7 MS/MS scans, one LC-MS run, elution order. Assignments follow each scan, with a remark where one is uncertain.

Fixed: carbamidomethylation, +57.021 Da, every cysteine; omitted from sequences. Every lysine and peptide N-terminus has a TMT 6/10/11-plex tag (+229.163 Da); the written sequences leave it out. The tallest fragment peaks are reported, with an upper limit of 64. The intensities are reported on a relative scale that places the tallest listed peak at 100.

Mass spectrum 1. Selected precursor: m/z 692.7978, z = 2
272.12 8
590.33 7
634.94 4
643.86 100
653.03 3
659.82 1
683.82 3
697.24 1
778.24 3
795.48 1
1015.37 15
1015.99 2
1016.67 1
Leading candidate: NMDQGGGGS(+79.97)PR
Confidence: 60%
Other possibilities: something unlisted (prob. 40%)
Identified fragments:
272.12 8 <y2>
590.33 7 <b3>
634.94 4 <?>
643.86 100 <parent-H3PO4++>
653.03 3 <?>
659.82 1 <?>
683.82 3 <parent-H2O++>
697.24 1 <y8-H3PO4>
778.24 3 <y8-NH3>
795.48 1 <?>
1015.37 15 <b9-H3PO4>
1015.99 2 <?>
1016.67 1 <?>

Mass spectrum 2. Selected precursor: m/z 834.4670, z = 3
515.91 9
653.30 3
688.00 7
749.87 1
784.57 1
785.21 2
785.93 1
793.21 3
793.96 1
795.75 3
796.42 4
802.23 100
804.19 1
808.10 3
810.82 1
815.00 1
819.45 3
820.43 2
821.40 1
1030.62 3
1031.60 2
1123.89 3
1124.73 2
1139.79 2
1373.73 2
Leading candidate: EMTLDQKS(+79.97)PEKAK
Confidence: 85%
Other possibilities: something unlisted (prob. 15%)
Identified fragments:
515.91 9 <y5++>
653.30 3 <?>
688.00 7 <?>
749.87 1 <?>
784.57 1 <?>
785.21 2 <b9++>
785.93 1 <?>
793.21 3 <y8-H3PO4++>
793.96 1 <?>
795.75 3 <?>
796.42 4 <?>
802.23 100 <parent-H3PO4+++>
804.19 1 <?>
808.10 3 <?>
810.82 1 <?>
815.00 1 <?>
819.45 3 <b5>
820.43 2 <b5 iso1>
821.40 1 <?>
1030.62 3 <y5>
1031.60 2 <y5 iso1>
1123.89 3 <?>
1124.73 2 <?>
1139.79 2 <?>
1373.73 2 <b8-H3PO4>

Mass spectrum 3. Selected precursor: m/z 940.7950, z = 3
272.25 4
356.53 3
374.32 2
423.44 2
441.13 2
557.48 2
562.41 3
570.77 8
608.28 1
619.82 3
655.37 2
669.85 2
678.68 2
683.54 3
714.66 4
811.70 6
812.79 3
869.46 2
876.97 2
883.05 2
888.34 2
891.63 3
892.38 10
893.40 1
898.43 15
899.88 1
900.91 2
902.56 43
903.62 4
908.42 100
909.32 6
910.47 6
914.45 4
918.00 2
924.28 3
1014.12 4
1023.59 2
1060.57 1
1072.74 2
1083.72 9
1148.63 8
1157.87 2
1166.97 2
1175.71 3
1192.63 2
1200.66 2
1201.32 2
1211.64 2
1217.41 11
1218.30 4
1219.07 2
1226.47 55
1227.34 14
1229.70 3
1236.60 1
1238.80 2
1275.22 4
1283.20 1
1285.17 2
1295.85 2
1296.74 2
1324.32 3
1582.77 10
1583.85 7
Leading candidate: GSPIVQEPEEASEPKEESS(+79.97)PR
Confidence: 85%
Other possibilities: GSPIVQEPEEASEPKEES(+79.97)SPR (prob. 10%)
Positional isomers that this scan does not fully resolve.
Identified fragments for the leading candidate:
272.25 4 <y2>
356.53 3 <?>
374.32 2 <b2>
423.44 2 <?>
441.13 2 <?>
557.48 2 <y5-H3PO4>
562.41 3 <?>
570.77 8 <y8-H3PO4++>
608.28 1 <?>
619.82 3 <y8++>
655.37 2 <y5>
669.85 2 <?>
678.68 2 <?>
683.54 3 <b5>
714.66 4 <y11-H3PO4++>
811.70 6 <b6>
812.79 3 <b6 iso1>
869.46 2 <?>
876.97 2 <?>
883.05 2 <?>
888.34 2 <?>
891.63 3 <?>
892.38 10 <y13++ or y14-H3PO4++>
893.40 1 <?>
898.43 15 <?>
899.88 1 <?>
900.91 2 <?>
902.56 43 <?>
903.62 4 <?>
908.42 100 <parent-H3PO4+++>
909.32 6 <?>
910.47 6 <?>
914.45 4 <?>
918.00 2 <?>
924.28 3 <?>
1014.12 4 <?>
1023.59 2 <?>
1060.57 1 <?>
1072.74 2 <?>
1083.72 9 <b16++>
1148.63 8 <?>
1157.87 2 <?>
1166.97 2 <?>
1175.71 3 <?>
1192.63 2 <?>
1200.66 2 <?>
1201.32 2 <?>
1211.64 2 <?>
1217.41 11 <?>
1218.30 4 <?>
1219.07 2 <?>
1226.47 55 <b19-H3PO4++>
1227.34 14 <?>
1229.70 3 <?>
1236.60 1 <?>
1238.80 2 <y8>
1275.22 4 <?>
1283.20 1 <?>
1285.17 2 <?>
1295.85 2 <?>
1296.74 2 <?>
1324.32 3 <?>
1582.77 10 <b13>
1583.85 7 <b13 iso1>

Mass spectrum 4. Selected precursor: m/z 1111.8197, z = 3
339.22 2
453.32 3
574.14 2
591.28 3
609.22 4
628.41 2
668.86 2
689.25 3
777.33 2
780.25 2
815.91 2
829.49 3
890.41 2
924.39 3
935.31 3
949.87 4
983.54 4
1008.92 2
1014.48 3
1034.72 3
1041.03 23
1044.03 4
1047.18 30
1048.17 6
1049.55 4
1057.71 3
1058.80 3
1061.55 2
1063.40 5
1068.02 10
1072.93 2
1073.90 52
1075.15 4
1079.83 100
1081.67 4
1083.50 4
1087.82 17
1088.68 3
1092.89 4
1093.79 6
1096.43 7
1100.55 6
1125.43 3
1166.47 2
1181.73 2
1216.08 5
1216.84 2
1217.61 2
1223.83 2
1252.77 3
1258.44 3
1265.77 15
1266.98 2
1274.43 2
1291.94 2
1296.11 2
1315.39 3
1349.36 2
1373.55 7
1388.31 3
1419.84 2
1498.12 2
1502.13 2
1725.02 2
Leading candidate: AEGATLSNATGAVES(+79.97)TSQAGDRGSVSS(+79.97)YDR
Confidence: 10%
Other possibilities: AEGATLSNATGAVES(+79.97)TSQAGDRGSVS(+79.97)SYDR (prob. 5%); AEGATLSNATGAVESTS(+79.97)QAGDRGSVSS(+79.97)YDR (prob. 5%); AEGATLSNAT(+79.97)GAVESTSQAGDRGSVSS(+79.97)YDR (prob. 5%); something unlisted (prob. 75%)
Positional isomers that this scan does not fully resolve.
Identified fragments for the leading candidate:
339.22 2 <?>
453.32 3 <y3>
574.14 2 <?>
591.28 3 <?>
609.22 4 <y5-H3PO4>
628.41 2 <?>
668.86 2 <?>
689.25 3 <y5-H2O>
777.33 2 <?>
780.25 2 <?>
815.91 2 <?>
829.49 3 <?>
890.41 2 <?>
924.39 3 <?>
935.31 3 <?>
949.87 4 <?>
983.54 4 <?>
1008.92 2 <?>
1014.48 3 <?>
1034.72 3 <?>
1041.03 23 <?>
1044.03 4 <?>
1047.18 30 <?>
1048.17 6 <?>
1049.55 4 <?>
1057.71 3 <?>
1058.80 3 <?>
1061.55 2 <?>
1063.40 5 <?>
1068.02 10 <?>
1072.93 2 <?>
1073.90 52 <?>
1075.15 4 <?>
1079.83 100 <?>
1081.67 4 <?>
1083.50 4 <?>
1087.82 17 <?>
1088.68 3 <?>
1092.89 4 <?>
1093.79 6 <?>
1096.43 7 <y21-H3PO4++>
1100.55 6 <?>
1125.43 3 <?>
1166.47 2 <?>
1181.73 2 <?>
1216.08 5 <?>
1216.84 2 <?>
1217.61 2 <?>
1223.83 2 <?>
1252.77 3 <?>
1258.44 3 <?>
1265.77 15 <?>
1266.98 2 <?>
1274.43 2 <?>
1291.94 2 <?>
1296.11 2 <?>
1315.39 3 <?>
1349.36 2 <?>
1373.55 7 <?>
1388.31 3 <?>
1419.84 2 <?>
1498.12 2 <?>
1502.13 2 <?>
1725.02 2 <?>

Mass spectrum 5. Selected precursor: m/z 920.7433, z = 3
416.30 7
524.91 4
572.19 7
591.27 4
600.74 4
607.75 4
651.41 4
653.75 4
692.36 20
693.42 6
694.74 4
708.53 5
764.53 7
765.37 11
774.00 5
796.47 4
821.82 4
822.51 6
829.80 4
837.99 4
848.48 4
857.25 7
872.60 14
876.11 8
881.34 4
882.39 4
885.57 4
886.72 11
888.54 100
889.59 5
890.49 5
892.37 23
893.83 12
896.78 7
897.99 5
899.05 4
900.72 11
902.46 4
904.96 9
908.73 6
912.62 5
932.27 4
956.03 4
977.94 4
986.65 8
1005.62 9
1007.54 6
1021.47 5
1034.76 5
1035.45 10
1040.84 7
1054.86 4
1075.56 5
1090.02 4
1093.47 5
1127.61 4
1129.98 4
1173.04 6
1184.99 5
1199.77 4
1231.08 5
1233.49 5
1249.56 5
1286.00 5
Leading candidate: ADSFS(+79.97)EGDDLSQGHLAEPCFLR
Confidence: 65%
Other possibilities: ADS(+79.97)FSEGDDLSQGHLAEPCFLR (prob. 25%); ADSFSEGDDLS(+79.97)QGHLAEPCFLR (prob. 5%)
Positional isomers that this scan does not fully resolve.
Identified fragments for the leading candidate:
416.30 7 <b2>
524.91 4 <?>
572.19 7 <?>
591.27 4 <?>
600.74 4 <?>
607.75 4 <?>
651.41 4 <?>
653.75 4 <?>
692.36 20 <y5>
693.42 6 <y5 iso1>
694.74 4 <?>
708.53 5 <?>
764.53 7 <y13++>
765.37 11 <?>
774.00 5 <?>
796.47 4 <?>
821.82 4 <?>
822.51 6 <?>
829.80 4 <?>
837.99 4 <?>
848.48 4 <b6-H3PO4>
857.25 7 <?>
872.60 14 <?>
876.11 8 <?>
881.34 4 <?>
882.39 4 <?>
885.57 4 <?>
886.72 11 <?>
888.54 100 <parent-H3PO4+++>
889.59 5 <?>
890.49 5 <?>
892.37 23 <y7>
893.83 12 <?>
896.78 7 <?>
897.99 5 <?>
899.05 4 <?>
900.72 11 <?>
902.46 4 <?>
904.96 9 <?>
908.73 6 <?>
912.62 5 <?>
932.27 4 <?>
956.03 4 <?>
977.94 4 <?>
986.65 8 <?>
1005.62 9 <y8>
1007.54 6 <?>
1021.47 5 <?>
1034.76 5 <?>
1035.45 10 <?>
1040.84 7 <?>
1054.86 4 <?>
1075.56 5 <?>
1090.02 4 <?>
1093.47 5 <?>
1127.61 4 <?>
1129.98 4 <?>
1173.04 6 <y20++>
1184.99 5 <?>
1199.77 4 <y10>
1231.08 5 <?>
1233.49 5 <b9>
1249.56 5 <?>
1286.00 5 <?>

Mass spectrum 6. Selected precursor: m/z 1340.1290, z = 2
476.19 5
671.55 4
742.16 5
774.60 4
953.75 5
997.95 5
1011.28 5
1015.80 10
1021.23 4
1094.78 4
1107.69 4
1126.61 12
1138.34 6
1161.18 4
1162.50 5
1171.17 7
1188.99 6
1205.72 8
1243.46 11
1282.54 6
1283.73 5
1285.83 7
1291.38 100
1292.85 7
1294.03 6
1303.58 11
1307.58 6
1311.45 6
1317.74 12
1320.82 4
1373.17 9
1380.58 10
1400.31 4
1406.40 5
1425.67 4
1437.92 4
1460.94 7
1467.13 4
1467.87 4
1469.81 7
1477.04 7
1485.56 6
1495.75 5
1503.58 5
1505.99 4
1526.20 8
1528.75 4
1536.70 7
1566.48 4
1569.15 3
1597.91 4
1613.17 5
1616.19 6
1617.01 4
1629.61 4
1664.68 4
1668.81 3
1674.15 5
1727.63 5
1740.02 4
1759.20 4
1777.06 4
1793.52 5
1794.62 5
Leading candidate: MDS(+79.97)YEQEEDIDQIVAEVK
Confidence: 85%
Other possibilities: something unlisted (prob. 15%)
Identified fragments:
476.19 5 <b2>
671.55 4 <?>
742.16 5 <?>
774.60 4 <y5>
953.75 5 <?>
997.95 5 <?>
1011.28 5 <?>
1015.80 10 <y7>
1021.23 4 <?>
1094.78 4 <?>
1107.69 4 <?>
1126.61 12 <?>
1138.34 6 <?>
1161.18 4 <?>
1162.50 5 <?>
1171.17 7 <?>
1188.99 6 <?>
1205.72 8 <?>
1243.46 11 <y9>
1282.54 6 <?>
1283.73 5 <?>
1285.83 7 <?>
1291.38 100 <parent-H3PO4++>
1292.85 7 <?>
1294.03 6 <?>
1303.58 11 <b8-H2O>
1307.58 6 <?>
1311.45 6 <?>
1317.74 12 <?>
1320.82 4 <?>
1373.17 9 <?>
1380.58 10 <?>
1400.31 4 <?>
1406.40 5 <?>
1425.67 4 <?>
1437.92 4 <?>
1460.94 7 <?>
1467.13 4 <?>
1467.87 4 <?>
1469.81 7 <y11-H2O>
1477.04 7 <?>
1485.56 6 <?>
1495.75 5 <?>
1503.58 5 <?>
1505.99 4 <?>
1526.20 8 <?>
1528.75 4 <?>
1536.70 7 <?>
1566.48 4 <b11-H3PO4>
1569.15 3 <?>
1597.91 4 <?>
1613.17 5 <?>
1616.19 6 <?>
1617.01 4 <?>
1629.61 4 <?>
1664.68 4 <b11>
1668.81 3 <?>
1674.15 5 <?>
1727.63 5 <?>
1740.02 4 <?>
1759.20 4 <?>
1777.06 4 <?>
1793.52 5 <?>
1794.62 5 <?>

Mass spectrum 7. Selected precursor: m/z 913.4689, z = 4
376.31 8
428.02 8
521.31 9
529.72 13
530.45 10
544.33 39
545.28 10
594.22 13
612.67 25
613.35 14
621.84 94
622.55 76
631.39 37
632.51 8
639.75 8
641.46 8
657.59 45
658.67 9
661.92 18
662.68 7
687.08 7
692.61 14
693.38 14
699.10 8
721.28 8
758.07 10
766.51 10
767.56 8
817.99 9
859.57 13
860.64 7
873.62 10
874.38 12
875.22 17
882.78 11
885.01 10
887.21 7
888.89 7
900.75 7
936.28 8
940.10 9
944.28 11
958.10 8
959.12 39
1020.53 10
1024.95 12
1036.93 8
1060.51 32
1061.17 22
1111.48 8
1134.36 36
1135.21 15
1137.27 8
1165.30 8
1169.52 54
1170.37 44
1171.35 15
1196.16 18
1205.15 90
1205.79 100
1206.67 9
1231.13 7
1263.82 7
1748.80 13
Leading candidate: GAS(+79.97)PVPESSLTADLLSVDAFAAPSPASTASPAK
Confidence: 20%
Other possibilities: GASPVPESSLT(+79.97)ADLLSVDAFAAPSPASTASPAK (prob. 20%); GASPVPES(+79.97)SLTADLLSVDAFAAPSPASTASPAK (prob. 20%); GASPVPESS(+79.97)LTADLLSVDAFAAPSPASTASPAK (prob. 15%); something unlisted (prob. 25%)
Positional isomers that this scan does not fully resolve.
Identified fragments for the leading candidate:
376.31 8 <y1>
428.02 8 <?>
521.31 9 <?>
529.72 13 <y9++>
530.45 10 <?>
544.33 39 <y3>
545.28 10 <y3 iso1>
594.22 13 <a4>
612.67 25 <?>
613.35 14 <y4-H2O>
621.84 94 <y11++>
622.55 76 <?>
631.39 37 <y4>
632.51 8 <y4 iso1>
639.75 8 <?>
641.46 8 <?>
657.59 45 <y12++>
658.67 9 <?>
661.92 18 <?>
662.68 7 <?>
687.08 7 <?>
692.61 14 <?>
693.38 14 <?>
699.10 8 <?>
721.28 8 <b5>
758.07 10 <?>
766.51 10 <y14++>
767.56 8 <?>
817.99 9 <?>
859.57 13 <y16++>
860.64 7 <?>
873.62 10 <?>
874.38 12 <b15++>
875.22 17 <?>
882.78 11 <?>
885.01 10 <?>
887.21 7 <?>
888.89 7 <?>
900.75 7 <?>
936.28 8 <?>
940.10 9 <?>
944.28 11 <?>
958.10 8 <?>
959.12 39 <?>
1020.53 10 <?>
1024.95 12 <b18++>
1036.93 8 <?>
1060.51 32 <b19++>
1061.17 22 <?>
1111.48 8 <?>
1134.36 36 <b20++>
1135.21 15 <?>
1137.27 8 <?>
1165.30 8 <?>
1169.52 54 <b21++>
1170.37 44 <?>
1171.35 15 <?>
1196.16 18 <b22-H2O++>
1205.15 90 <b22++>
1205.79 100 <?>
1206.67 9 <?>
1231.13 7 <?>
1263.82 7 <?>
1748.80 13 <?>

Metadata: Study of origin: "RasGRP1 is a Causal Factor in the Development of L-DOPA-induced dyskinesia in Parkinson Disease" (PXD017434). This sample is of Mus musculus origin. The study asks how striatal RasGRP1 contributes to L-DOPA-induced dyskinesia in a 6-hydroxydopamine lesioned mouse model of Parkinson disease. Striatum from wild type and RasGRP1 knockout mice treated with L-DOPA was analysed by TMT-labelled phosphoproteomics, with both genotypes multiplexed in each plex. Sample conditions: material: striatum; treatment: L-DOPA; extract: phosphopeptide enrichment (Fe-NTA). Digestion enzyme: trypsin. The instrument was Orbitrap Fusion, and the fragmentation method was CID. MS2 resolution: low (0.5 m/z tolerance).